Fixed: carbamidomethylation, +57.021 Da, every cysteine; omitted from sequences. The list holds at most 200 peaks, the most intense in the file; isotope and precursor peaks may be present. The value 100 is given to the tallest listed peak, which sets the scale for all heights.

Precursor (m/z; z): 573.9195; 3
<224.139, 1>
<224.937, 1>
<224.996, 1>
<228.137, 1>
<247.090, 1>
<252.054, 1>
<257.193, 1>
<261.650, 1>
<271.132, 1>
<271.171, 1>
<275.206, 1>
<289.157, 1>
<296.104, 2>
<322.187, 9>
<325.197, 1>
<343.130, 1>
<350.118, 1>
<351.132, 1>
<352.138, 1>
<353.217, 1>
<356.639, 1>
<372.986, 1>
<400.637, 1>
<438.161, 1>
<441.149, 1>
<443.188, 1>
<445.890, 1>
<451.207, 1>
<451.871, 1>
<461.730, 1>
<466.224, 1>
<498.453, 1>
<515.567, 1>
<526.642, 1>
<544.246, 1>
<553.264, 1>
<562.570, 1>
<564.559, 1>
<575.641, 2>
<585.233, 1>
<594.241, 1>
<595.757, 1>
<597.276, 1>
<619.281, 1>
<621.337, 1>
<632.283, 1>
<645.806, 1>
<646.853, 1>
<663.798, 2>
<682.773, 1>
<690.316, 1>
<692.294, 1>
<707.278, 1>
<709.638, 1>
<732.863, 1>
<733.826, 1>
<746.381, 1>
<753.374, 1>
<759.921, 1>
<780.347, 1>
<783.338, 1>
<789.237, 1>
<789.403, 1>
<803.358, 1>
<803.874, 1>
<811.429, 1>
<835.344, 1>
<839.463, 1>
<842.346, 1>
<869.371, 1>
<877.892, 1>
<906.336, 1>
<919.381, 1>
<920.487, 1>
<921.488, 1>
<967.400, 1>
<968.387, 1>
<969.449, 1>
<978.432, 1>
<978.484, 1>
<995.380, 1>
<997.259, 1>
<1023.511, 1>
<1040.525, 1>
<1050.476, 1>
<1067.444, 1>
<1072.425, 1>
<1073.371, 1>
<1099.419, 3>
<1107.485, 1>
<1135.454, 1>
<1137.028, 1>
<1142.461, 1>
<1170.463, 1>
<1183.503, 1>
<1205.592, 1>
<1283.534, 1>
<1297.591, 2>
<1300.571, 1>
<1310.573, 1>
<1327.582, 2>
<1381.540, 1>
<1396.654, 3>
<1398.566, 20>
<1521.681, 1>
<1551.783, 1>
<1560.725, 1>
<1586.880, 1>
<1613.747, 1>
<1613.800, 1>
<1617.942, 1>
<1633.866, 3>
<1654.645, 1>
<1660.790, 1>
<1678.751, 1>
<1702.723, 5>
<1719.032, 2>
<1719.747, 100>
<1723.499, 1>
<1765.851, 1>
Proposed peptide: CYVPQNLGEALDFR and a calcium ion in place of two protons (+37.947 Da), position not fixed by the fragments, 40% or none of these, 60%
Peak annotations:
1719.747,parent
1398.566,b12
322.187,y2
1396.654,y12
1099.419,b9
1297.591,y11
296.104,a2
1183.503,y10-NH3
621.337,y5
1283.534,b11
1142.461,a10
690.316,y12-NH3 2+
1381.540,b12-NH3
466.224,y12 3+
1170.463,b10

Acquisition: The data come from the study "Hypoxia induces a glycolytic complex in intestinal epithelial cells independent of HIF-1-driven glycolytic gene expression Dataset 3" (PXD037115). The origin of the sample is Homo sapiens. Sample details: strain: Caco-2; material: cells. Enzyme used for proteolysis: trypsin. Mass spectrometer: Q Exactive. The peak lists were processed by MaxQuant, which moves fragments of known charge to their 1+ m/z.